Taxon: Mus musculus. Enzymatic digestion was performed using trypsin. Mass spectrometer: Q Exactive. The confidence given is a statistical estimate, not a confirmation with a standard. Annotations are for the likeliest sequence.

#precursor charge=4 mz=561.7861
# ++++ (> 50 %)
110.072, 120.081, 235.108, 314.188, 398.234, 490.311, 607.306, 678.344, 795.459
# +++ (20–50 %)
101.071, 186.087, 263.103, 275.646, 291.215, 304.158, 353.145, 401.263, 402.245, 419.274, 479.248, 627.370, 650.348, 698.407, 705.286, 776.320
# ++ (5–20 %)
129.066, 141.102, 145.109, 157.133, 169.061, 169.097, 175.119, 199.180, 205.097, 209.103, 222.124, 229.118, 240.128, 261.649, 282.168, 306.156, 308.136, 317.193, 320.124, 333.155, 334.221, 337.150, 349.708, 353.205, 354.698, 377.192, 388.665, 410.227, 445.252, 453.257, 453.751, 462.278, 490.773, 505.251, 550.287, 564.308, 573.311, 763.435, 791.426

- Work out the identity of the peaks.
  101.071: Imm-Q, 110.072: Imm-H, 120.081: Imm-F, 129.066: internal AG, 141.102: internal PA-CO, 145.109: tag ion, 169.097: internal PA, 186.087: internal GQ, 205.097: internal FG, 209.103: internal AH, 229.118: internal LD, 235.108: internal DF-CO, 240.128: b_4-H3PO4 2+, 263.103: internal DF, 275.646: b_5-H3PO4 2+, 282.168: b_1, 291.215: y_1, 304.158: b_6-H3PO4 2+, 306.156: internal PAH, 314.188: y_4 2+, 320.124: internal DFG, 333.155: internal FGQ, 349.708: y_5 2+, 353.145: b_6 2+, 353.205: b_2, 377.192: internal PAHA, 388.665: b_7 2+, 398.234: y_6 2+, 401.263: y_2-H2O, 402.245: y_2-NH3, 410.227: b_3, 419.274: y_2, 453.751: y_7-NH3 2+, 479.248: b_4-H3PO4, 490.311: y_3, 490.773: y_8 2+, 505.251: internal PAHAQ, 550.287: b_5-H3PO4, 564.308: y_9 2+, 607.306: b_6-H3PO4, 627.370: y_4, 678.344: b_7-H3PO4, 698.407: y_5, 705.286: b_6, 776.320: b_7, 791.426: b_8-H3PO4, 795.459: y_6

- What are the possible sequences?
  [+144.1021]-HAGS[+79.9663]AGALLDFGQPAHAQK[+144.1021] [0.99]

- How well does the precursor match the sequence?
  m/z (calc) = 561.7846; error = +2.7 ppm.